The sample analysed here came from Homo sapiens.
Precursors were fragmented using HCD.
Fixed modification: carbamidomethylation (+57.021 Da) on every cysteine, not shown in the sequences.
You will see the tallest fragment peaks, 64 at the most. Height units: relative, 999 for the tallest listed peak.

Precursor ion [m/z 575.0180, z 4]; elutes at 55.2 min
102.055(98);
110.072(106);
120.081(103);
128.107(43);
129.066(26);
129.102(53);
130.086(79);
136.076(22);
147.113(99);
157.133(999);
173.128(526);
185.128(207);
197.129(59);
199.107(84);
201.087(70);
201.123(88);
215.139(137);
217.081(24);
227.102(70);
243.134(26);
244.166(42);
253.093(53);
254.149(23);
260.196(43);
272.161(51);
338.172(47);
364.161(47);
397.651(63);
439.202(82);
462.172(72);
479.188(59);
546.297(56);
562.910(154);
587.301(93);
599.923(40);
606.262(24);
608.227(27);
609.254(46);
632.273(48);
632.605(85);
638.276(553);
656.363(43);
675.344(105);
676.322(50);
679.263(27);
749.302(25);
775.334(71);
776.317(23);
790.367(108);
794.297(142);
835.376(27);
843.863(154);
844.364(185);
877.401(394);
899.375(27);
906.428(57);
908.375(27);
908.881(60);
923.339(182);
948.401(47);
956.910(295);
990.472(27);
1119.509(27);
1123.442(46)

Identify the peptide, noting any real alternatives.
- AISIPEHDEADEISDENREK | 99%

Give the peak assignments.
157.13 a2; 638.28 y16³⁺; 173.13 int IS-CO; 877.40 y7; 956.91 y16²⁺; 185.13 b2; 844.36 y14²⁺ isotope; 562.91 y14³⁺; 843.86 y14²⁺; 215.14 int EI-CO; 790.37 y6; 110.07 Imm-H; 675.34 y5; 147.11 y1; 102.06 Imm-E; 201.12 int IS; 199.11 int PE-CO; 439.20 y7²⁺; 130.09 y1-NH3; 775.33 y13²⁺; 227.10 int PE; 201.09 int EA; 479.19 int PEHD; 546.30 y4; 129.10 y1-H2O; 253.09 int HD; 272.16 b3; 338.17 y5²⁺; 364.16 int PEH; 948.40 y16-NH3²⁺; 244.17 a3; 899.38 y15-H2O²⁺; 679.26 int PEHDEA; 608.23 int PEHDE; 908.38 y15²⁺; 243.13 int EI; 254.15 b3-H2O

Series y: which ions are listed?
y1, y4, y5, y6, y7, y13, y14, y15 and y16.